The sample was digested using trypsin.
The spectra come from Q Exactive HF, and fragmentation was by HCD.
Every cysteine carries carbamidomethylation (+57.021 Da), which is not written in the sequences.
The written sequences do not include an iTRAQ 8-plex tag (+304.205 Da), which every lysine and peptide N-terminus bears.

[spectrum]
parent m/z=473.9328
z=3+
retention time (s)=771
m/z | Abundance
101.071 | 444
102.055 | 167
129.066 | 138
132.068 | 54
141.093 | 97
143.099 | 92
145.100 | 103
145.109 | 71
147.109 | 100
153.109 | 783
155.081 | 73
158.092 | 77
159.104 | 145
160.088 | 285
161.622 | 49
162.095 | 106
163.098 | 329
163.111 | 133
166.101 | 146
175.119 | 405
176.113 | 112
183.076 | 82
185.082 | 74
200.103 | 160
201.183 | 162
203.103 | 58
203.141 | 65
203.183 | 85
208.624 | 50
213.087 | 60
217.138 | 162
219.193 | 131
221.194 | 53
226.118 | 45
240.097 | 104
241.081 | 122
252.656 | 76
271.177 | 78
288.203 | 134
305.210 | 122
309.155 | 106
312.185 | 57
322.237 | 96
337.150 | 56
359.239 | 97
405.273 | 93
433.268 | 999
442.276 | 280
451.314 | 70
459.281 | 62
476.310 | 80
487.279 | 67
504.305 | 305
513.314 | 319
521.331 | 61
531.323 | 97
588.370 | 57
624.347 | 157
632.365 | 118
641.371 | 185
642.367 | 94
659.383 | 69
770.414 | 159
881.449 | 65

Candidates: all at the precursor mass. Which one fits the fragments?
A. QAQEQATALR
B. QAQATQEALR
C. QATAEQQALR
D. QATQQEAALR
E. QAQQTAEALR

QAQEQATALR, choice A. Matched b and y fragment ions: 8 for A, 6 for B, 5 for C, 5 for D and 6 for E.

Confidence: near certain, 99%
Ion assignments:
Imm-Q: 101.071
Imm-E: 102.055
y1-NH3: 158.092
y1: 175.119
y2-NH3: 271.177
y2: 288.203
intact tag: 305.210
y3: 359.239
a1: 405.273
b1: 433.268
y4-H2O: 442.276
a2: 476.310
b2-NH3: 487.279
b2: 504.305
y5-H2O: 513.314
y5: 531.323
b3: 632.365
y6-H2O: 641.371
y6: 659.383
y7-H2O: 770.414